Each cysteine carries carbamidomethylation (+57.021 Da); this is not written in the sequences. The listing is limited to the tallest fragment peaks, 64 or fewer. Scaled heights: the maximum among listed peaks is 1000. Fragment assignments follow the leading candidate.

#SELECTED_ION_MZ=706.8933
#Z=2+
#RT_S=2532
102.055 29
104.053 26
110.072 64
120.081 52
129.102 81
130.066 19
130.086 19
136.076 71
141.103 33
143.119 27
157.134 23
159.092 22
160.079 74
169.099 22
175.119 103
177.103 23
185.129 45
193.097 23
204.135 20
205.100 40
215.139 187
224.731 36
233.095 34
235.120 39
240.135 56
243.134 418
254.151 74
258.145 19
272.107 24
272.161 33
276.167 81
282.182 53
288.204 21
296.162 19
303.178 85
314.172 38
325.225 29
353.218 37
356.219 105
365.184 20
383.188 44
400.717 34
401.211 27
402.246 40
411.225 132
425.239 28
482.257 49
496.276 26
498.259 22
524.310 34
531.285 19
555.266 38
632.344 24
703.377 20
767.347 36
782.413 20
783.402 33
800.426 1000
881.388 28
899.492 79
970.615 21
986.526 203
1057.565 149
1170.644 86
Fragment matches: 102.055 Imm-E, 141.103 int PA-CO, 157.134 int LA-CO, 169.099 int PA, 175.119 y1, 185.129 int LA, 215.139 a2, 240.135 int ASV-H2O, 243.134 b2, 254.151 int LAS-H2O, 258.145 int ASV, 272.161 int LAS, 296.162 int ELA-H2O, 303.178 y3, 314.172 int ELA, 356.219 b3, 400.717 y8^2+, 402.246 y4, 496.276 b5-H2O, 498.259 int PATEV, 531.285 y5, 703.377 y7, 782.413 y8-H2O, 783.402 y8-NH3, 800.426 y8, 899.492 y9, 986.526 y10, 1057.565 y11, 1170.644 y12
Best match: IELASVPATEVAGR 0.99
Mods: none
Elemental formula: C61H105N17O21
Monoisotopic mass: 1411.7671 Da
Cleavages seen: 10 of 13
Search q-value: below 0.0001
Source protein: histidine kinase (OGH68_26245, A0ABY6IC89)
Neutral mass: 1411.772 Da
Residues the ladder does not order: I1-E2, A8-T9, A12-G13

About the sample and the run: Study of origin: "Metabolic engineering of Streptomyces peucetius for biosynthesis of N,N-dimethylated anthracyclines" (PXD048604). The sample was prepared from Streptomyces peucetius subsp. caesius. Cleaved with trypsin. Instrument = Q Exactive HF; fragmentation = HCD.